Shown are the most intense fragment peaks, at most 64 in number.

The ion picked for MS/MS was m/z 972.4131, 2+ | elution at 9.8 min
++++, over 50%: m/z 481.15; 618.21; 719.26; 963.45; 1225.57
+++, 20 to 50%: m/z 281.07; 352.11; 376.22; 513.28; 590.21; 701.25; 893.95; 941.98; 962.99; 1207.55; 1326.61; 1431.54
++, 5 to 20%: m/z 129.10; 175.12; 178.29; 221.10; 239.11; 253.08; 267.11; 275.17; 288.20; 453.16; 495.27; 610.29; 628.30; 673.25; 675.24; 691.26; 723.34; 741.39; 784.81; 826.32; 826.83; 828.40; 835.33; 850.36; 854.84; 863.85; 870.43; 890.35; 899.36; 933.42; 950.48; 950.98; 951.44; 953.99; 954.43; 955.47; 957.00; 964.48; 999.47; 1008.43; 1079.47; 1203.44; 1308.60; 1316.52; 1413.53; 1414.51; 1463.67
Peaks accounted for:
- 275.17: y3+ +GAK
- 376.22: y4+ +T
- 513.28: y5+ +H
- 628.30: y6+ +D
- 741.39: y7+ +I
- 870.43: y8+ +E
- 999.47: y9+ +E
- 1225.57: y11+ +PE
- 1326.61: y12+ +T
- 1463.67: y13+ +H
- 281.07: b2+ +C[Pyro-carbamidomethyl]H
- 352.11: b3+ +A
- 481.15: b4+ +E
- 618.21: b5+ +H
- 719.26: b6+ +T
- 1203.44: b10+
- 1316.52: b11+ +I
- 1431.54: b12+ +D
- 784.81: b13++ +H
- 835.33: b14++ +T
- 863.85: b15++ +G
- 899.36: b16++ +A
- 129.10: y1-H2O+
- 495.27: y5-H2O+
- 610.29: y6-H2O+
- 1207.55: y11-H2O+
- 1308.60: y12-H2O+
- 723.34: y13-H2O++
- 701.25: b6-H2O+
- 1413.53: b12-H2O+
- 826.32: b14-H2O++
- 854.84: b15-H2O++
- 890.35: b16-H2O++
- 253.08: a2+
- 453.16: a4+
- 590.21: a5+
- 691.26: a6+
- 221.10: int(HT-H2O)
- 239.11: int(HT)
- 267.11: int(EH)
- 826.83: b14-H2O++ isotope
Candidate sequences:
1. C[Pyro-carbamidomethyl]HAEHTPEEEIDHTGAK	moderate

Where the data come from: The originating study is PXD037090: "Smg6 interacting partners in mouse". The sample was sourced from Mus musculus. Experimental condition: material: chromatoid body from testis; genotype: control (Smg6 floxed, Ngn3-Cre negative); extract: DDX4 immunoprecipitation (chromatoid body isolation). Digestion protease: trypsin. Spectra from LTQ Orbitrap Elite, fragmentation method HCD.